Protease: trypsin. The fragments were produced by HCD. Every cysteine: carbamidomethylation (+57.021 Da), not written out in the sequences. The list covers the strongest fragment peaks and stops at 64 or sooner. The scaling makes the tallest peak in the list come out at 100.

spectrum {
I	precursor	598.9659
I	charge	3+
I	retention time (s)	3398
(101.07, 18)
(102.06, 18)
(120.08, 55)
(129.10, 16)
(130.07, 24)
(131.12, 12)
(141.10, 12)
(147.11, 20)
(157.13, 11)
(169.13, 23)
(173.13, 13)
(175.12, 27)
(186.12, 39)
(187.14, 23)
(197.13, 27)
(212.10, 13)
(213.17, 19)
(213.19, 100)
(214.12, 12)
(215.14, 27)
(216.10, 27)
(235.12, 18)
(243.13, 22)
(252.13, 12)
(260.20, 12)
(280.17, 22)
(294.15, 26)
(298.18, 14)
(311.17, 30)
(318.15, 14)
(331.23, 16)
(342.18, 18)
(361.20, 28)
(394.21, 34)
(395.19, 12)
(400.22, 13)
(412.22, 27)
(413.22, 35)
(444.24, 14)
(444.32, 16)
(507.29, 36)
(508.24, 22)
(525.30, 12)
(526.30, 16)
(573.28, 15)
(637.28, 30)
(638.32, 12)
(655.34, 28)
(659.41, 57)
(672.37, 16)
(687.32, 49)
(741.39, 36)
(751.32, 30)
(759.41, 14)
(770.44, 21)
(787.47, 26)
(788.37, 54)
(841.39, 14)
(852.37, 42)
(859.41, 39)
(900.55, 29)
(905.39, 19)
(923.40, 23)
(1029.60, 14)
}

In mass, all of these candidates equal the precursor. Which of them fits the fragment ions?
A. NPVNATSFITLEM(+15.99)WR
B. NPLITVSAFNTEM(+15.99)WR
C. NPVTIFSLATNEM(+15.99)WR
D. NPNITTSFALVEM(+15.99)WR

Option C.

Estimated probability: 99%
Peaks accounted for: 175.12 [y1]; 361.20 [y2]; 508.24 [y3]; 637.28 [y4]; 751.32 [y5]; 852.37 [y6]; 923.40 [y7]; 212.10 [b2]; 311.17 [b3]; 412.22 [b4]; 525.30 [b5]; 672.37 [b6]; 759.41 [b7]; 444.24 [y3-CH4SO]; 573.28 [y4-CH4SO]; 687.32 [y5-CH4SO]; 788.37 [y6-CH4SO]; 859.41 [y7-CH4SO]; 905.39 [y7-H2O]; 294.15 [b3-NH3]; 394.21 [b4-H2O]; 395.19 [b4-NH3]; 507.29 [b5-H2O]; 741.39 [b7-H2O]; 280.17 [PVT-H2O internal]; 298.18 [PVT internal]; 400.22 [LATN internal]; 102.06 [immonium E]; 120.08 [immonium F]
Probably mixed in: NVQALEIELQSQLALK, charge 3, m/z 599.68; its peaks: 147.11 [y1]; 214.12 [b2]; 260.20 [y2]; 331.23 [y3]; 342.18 [b3]; 413.22 [b4]; 444.32 [y4]; 526.30 [b5]; 655.34 [b6]; 659.41 [y6]; 787.47 [y7]; 900.55 [y8]; 1029.60 [y9]